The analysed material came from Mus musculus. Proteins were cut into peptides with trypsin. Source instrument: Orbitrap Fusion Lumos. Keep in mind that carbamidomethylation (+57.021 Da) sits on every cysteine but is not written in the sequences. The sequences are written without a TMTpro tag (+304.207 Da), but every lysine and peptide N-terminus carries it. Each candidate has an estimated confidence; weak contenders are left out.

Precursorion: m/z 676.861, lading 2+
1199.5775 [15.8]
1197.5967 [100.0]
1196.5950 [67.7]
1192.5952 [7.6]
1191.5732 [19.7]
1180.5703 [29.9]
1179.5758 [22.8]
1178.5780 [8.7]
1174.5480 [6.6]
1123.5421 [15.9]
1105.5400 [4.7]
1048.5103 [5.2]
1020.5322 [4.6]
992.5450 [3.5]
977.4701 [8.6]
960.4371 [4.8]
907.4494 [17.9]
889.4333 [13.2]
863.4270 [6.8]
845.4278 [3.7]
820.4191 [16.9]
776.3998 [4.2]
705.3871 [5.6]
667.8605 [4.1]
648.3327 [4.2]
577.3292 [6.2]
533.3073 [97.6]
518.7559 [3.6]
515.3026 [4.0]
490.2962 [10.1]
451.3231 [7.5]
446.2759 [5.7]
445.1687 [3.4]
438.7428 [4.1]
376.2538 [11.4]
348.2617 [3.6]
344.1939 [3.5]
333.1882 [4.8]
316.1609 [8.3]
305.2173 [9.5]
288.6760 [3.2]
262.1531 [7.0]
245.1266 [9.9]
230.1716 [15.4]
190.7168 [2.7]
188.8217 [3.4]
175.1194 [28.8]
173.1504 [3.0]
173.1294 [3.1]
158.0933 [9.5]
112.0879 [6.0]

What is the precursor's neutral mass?
1351.707 Da; that is (m/z − 1.00728) times 2.

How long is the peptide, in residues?
Length: 10 residues.

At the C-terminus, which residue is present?
Arginine, R.

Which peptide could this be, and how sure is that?
1. ANSQDSLASR - 99%

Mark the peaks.
112.0879: immonium R-NH3
158.0933: y1-NH3
175.1194: y1
245.1266: y2-NH3
262.1531: y2
305.2173: whole tag
316.1609: y3-NH3
333.1882: y3
348.2617: a1
376.2538: b1
445.1687: int. NSQD
446.2759: y4
490.2962: b2
515.3026: y5-H2O
533.3073: y5
577.3292: b3
648.3327: y6
667.8605: prec-H2O(2+)
705.3871: b4
776.3998: y7
820.4191: b5
845.4278: y8-H2O
863.4270: y8
889.4333: b6-H2O
907.4494: b6
960.4371: y9-NH3
977.4701: y9
992.5450: a7
1020.5322: b7